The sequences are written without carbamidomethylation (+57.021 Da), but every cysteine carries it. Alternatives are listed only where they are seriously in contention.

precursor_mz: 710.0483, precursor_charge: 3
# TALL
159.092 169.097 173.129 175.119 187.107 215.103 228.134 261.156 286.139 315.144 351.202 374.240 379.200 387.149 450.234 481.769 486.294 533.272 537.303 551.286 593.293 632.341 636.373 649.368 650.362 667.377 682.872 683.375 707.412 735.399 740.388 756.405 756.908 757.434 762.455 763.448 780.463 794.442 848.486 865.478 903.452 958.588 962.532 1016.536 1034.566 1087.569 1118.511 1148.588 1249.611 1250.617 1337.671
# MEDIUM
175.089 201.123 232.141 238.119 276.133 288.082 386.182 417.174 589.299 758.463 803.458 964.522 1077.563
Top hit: QPGLATVLVGDDPASAVYIGGK, probability 0.99
Modified residues: none
Chemical formula: C95H154N24O31
Calculated mass: 2127.1212 Da
Intensity explained: 50%
Protein's organism: Frankia alni
Residues whose order the peaks leave open: Q1-V7, G10-D11, G20-K22
Explained peaks: 962.532 (y10); 794.442 (y8); 261.156 (y3); 187.107 (y2-NH3); 537.303 (y5); 780.463 (b8); 649.368 (b7-H2O); 667.377 (b7); 762.455 (b8-H2O); 481.769 (y10^2+); 374.240 (y4); 865.478 (y9); 636.373 (y6); 707.412 (y7); 1250.617 (y13 isotope); 169.097 (PA internal); 1148.588 (b12-H2O); 1249.611 (y13); 379.200 (b4-NH3); 228.134 (IGG internal); 450.234 (b5-NH3); 387.149 (VGDD internal); 551.286 (b6-NH3); 173.129 (TV-CO internal); 589.299 (PASAVY internal); 201.123 (TV internal); 288.082 (GDD internal); 1077.563 (y11)
Looks chimeric with: DVAMVFQSYALYPHMTVR [z=3] - 175.119 (y1); 215.103 (b2); 286.139 (b3); 740.388 (y6); 903.452 (y7); 1016.536 (y8); 1087.569 (y9); 1337.671 (y11)

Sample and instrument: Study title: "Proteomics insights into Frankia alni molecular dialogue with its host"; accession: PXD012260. organism=Frankia alni ACN14a. Digest: trypsin. The mass spectrometer was Q Exactive.